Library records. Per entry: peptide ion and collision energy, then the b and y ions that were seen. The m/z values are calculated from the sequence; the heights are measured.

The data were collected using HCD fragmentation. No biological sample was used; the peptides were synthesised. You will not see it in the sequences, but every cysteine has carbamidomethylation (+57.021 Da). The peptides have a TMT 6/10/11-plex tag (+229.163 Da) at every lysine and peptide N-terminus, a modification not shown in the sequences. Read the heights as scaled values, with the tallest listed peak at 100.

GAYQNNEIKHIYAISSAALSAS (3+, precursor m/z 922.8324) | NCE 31
mass=177.087, height=16 y2+; mass=264.119, height=11 y3+; mass=358.229, height=5 b2+; mass=377.203, height=11 y4+; mass=521.292, height=11 b3+
mass=649.351, height=11 b4+; mass=738.914, height=63 b9++; mass=763.394, height=11 b5+; mass=807.444, height=100 b10++; mass=863.986, height=100 b11++
mass=877.437, height=5 b6+; mass=945.517, height=58 b12++; mass=981.036, height=74 b13++; mass=1006.479, height=11 b7+; mass=1037.578, height=68 b14++
mass=1081.094, height=21 b15++; mass=1119.563, height=5 b8+; mass=1160.129, height=26 b17++; mass=1195.647, height=58 b18++; mass=1252.189, height=5 b19++

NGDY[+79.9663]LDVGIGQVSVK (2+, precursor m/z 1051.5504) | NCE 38
mass=344.213, height=35 b1+; mass=376.276, height=100 y1+; mass=401.235, height=9 b2+; mass=475.344, height=31 y2+; mass=516.262, height=71 b3+
mass=562.376, height=61 y3+; mass=661.445, height=23 y4+; mass=759.291, height=15 b4+; mass=789.503, height=8 y5+; mass=846.525, height=43 y6+
mass=872.375, height=13 b5+; mass=959.609, height=11 y7+; mass=987.402, height=62 b6+; mass=1016.630, height=34 y8+; mass=1086.471, height=22 b7+
mass=1115.699, height=30 y9+; mass=1143.492, height=23 b8+; mass=1230.725, height=9 y10+; mass=1256.576, height=10 b9+; mass=1313.598, height=4 b10+
mass=1441.656, height=7 b11+

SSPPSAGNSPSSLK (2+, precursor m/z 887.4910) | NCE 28
mass=317.202, height=21 b1+; mass=376.276, height=26 y1+; mass=404.234, height=62 b2+; mass=489.360, height=9 y2+; mass=501.287, height=4 b3+
mass=576.392, height=7 y3+; mass=637.351, height=5 y11++; mass=663.424, height=1 y4+; mass=685.372, height=12 b5+; mass=685.878, height=100 y12++
mass=729.393, height=16 y13++; mass=756.409, height=14 b6+; mass=760.477, height=29 y5+; mass=813.430, height=3 b7+; mass=847.509, height=17 y6+
mass=927.473, height=10 b8+; mass=1014.505, height=14 b9+; mass=1018.573, height=18 y8+; mass=1089.610, height=7 y9+; mass=1176.642, height=3 y10+
mass=1198.590, height=2 b11+; mass=1273.695, height=13 y11+; mass=1285.622, height=3 b12+; mass=1370.748, height=36 y12+; mass=1398.706, height=9 b13+
mass=1457.780, height=8 y13+

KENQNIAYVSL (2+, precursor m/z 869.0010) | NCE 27
mass=219.134, height=5 y2+; mass=318.202, height=2 y3+; mass=481.266, height=2 y4+; mass=536.811, height=8 b5++; mass=587.428, height=1 b1+
mass=593.353, height=25 b6++; mass=628.872, height=63 b7++; mass=710.403, height=98 b8++; mass=716.471, height=1 b2+; mass=759.938, height=100 b9++
mass=803.454, height=31 b10++; mass=1072.615, height=1 b5+; mass=1185.699, height=3 b6+; mass=1256.736, height=4 b7+; mass=1419.800, height=2 b8+

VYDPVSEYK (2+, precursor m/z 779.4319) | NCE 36
mass=329.239, height=43 b1+; mass=376.276, height=27 y1+; mass=492.302, height=18 b2+; mass=539.339, height=26 y2+; mass=607.329, height=100 b3+
mass=668.382, height=9 y3+; mass=704.382, height=5 b4+; mass=755.414, height=25 y4+; mass=803.450, height=7 b5+; mass=854.482, height=4 y5+
mass=890.482, height=3 b6+; mass=951.535, height=59 y6+; mass=1019.525, height=5 b7+; mass=1066.562, height=5 y7+; mass=1182.588, height=2 b8+
mass=1229.625, height=7 y8+

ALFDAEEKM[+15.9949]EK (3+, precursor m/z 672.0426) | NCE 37
mass=301.207, height=71 b1+; mass=376.276, height=54 y1+; mass=414.291, height=49 b2+; mass=505.318, height=31 y2+; mass=561.360, height=22 b3+
mass=569.831, height=7 y5++; mass=634.352, height=3 y6++; mass=652.354, height=6 y3+; mass=669.871, height=22 y7++; mass=676.387, height=100 b4+
mass=681.887, height=17 b8++; mass=727.384, height=3 y8++; mass=747.424, height=14 b5+; mass=819.926, height=5 b10++; mass=857.460, height=6 y10++
mass=876.466, height=20 b6+; mass=1005.509, height=11 b7+

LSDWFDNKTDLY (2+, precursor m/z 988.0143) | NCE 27
mass=343.254, height=8 b1+; mass=430.286, height=3 b2+; mass=545.313, height=33 b3+; mass=731.393, height=4 b4+; mass=732.898, height=7 b8++
mass=783.422, height=7 b9++; mass=840.935, height=100 b10++; mass=868.498, height=2 y5+; mass=878.461, height=4 b5+; mass=897.477, height=32 b11++
mass=982.541, height=26 y6+; mass=993.488, height=25 b6+; mass=1097.568, height=4 y7+; mass=1107.531, height=1 b7+; mass=1244.636, height=4 y8+
mass=1430.715, height=18 y9+; mass=1545.742, height=2 y10+; mass=1632.774, height=6 y11+

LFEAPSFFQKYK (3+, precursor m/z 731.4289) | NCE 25
mass=343.254, height=54 b1+; mass=376.276, height=19 y1+; mass=448.802, height=9 y3++; mass=490.323, height=18 b2+; mass=512.831, height=17 y4++
mass=539.339, height=26 y2+; mass=586.366, height=21 y5++; mass=619.365, height=41 b3+; mass=690.402, height=37 b4+; mass=751.942, height=75 y8++
mass=787.455, height=81 b5+; mass=827.474, height=29 b10++; mass=851.982, height=31 y10++; mass=896.597, height=13 y3+; mass=909.006, height=23 b11++
mass=925.516, height=100 y11++; mass=1021.556, height=15 b7+; mass=1024.656, height=11 y4+

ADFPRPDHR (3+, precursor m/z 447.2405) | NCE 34
mass=175.119, height=24 y1+; mass=262.632, height=2 y4++; mass=301.207, height=2 b1+; mass=312.178, height=69 y2+; mass=389.209, height=2 y6++
mass=408.732, height=7 b5++; mass=416.234, height=41 b2+; mass=462.744, height=22 y7++; mass=514.772, height=100 b7++; mass=524.258, height=8 y4+
mass=563.303, height=10 b3+; mass=583.301, height=8 b8++

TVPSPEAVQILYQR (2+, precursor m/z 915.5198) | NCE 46
mass=175.119, height=30 y1+; mass=303.178, height=6 y2+; mass=331.218, height=100 b1+; mass=430.286, height=33 b2+; mass=466.241, height=7 y3+
mass=527.339, height=1 b3+; mass=579.325, height=5 y4+; mass=614.371, height=15 b4+; mass=692.409, height=2 y5+; mass=820.468, height=3 y6+
mass=840.466, height=8 b6+; mass=911.504, height=7 b7+; mass=919.536, height=1 y7+; mass=990.573, height=3 y8+; mass=1010.572, height=1 b8+
mass=1216.668, height=1 y10+

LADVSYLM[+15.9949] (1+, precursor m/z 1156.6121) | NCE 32
mass=166.053, height=2 y1+; mass=279.137, height=3 y2+; mass=343.254, height=19 b1+; mass=414.291, height=16 b2+; mass=529.318, height=100 b3+
mass=628.387, height=45 b4+; mass=715.419, height=55 b5+; mass=878.482, height=60 b6+; mass=991.566, height=50 b7+